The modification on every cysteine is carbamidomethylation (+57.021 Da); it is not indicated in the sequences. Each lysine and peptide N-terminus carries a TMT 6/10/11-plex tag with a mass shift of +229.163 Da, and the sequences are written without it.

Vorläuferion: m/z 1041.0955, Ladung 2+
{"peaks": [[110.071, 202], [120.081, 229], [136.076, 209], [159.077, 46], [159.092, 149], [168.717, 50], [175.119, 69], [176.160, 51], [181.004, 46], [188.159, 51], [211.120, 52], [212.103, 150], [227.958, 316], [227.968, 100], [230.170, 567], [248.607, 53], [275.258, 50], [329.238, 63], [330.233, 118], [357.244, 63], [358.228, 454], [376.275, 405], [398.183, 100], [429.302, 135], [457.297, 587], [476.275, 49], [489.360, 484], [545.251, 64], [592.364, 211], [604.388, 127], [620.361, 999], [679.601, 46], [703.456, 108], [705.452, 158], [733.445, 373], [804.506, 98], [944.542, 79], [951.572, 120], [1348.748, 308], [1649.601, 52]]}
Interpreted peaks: 376.275 = y1 +K | 489.360 = y2 +L | 604.388 = y3 +D | 703.456 = y4 +V | 804.506 = y5 +T | 951.572 = y6 +F | 1348.748 = y9 +PNW | 358.228 = b1 +Q | 457.297 = b2 +V | 620.361 = b3 +Y | 733.445 = b4 +I | 944.542 = b6 +PN | 330.233 = a1 | 429.302 = a2 | 592.364 = a3 | 705.452 = a4 | 212.103 = internal PN | 398.183 = internal PNW | 545.251 = internal PNWF | 120.081 = imm(F) | 136.076 = imm(Y) | 159.092 = imm(W) | 230.170 = intact tag
Best hit: QVYIPNWFTVDLK (99%)
Mods: only the fixed ones | Molecular formula: C95[13C]8H155N19[15N]2O24 | Calculated mass: 2080.1763 Da | Matched intensity: 82% | Cleavages seen: 11 of 12 | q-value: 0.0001 | Species: Drosophila melanogaster | Measured neutral mass: 2080.176 Da

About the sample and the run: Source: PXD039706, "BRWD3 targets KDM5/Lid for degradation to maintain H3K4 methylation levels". Organism: Drosophila melanogaster. Sample details: material: embryos; time: 18-24 h after egg laying; extract: anti-HA immunoprecipitation; mixed conditions: BRWD3-HA IP and Oregon-R control IP, 3 replicates each. The proteins had been digested by trypsin. Instrument used: Orbitrap Fusion. Fragmentation used: HCD.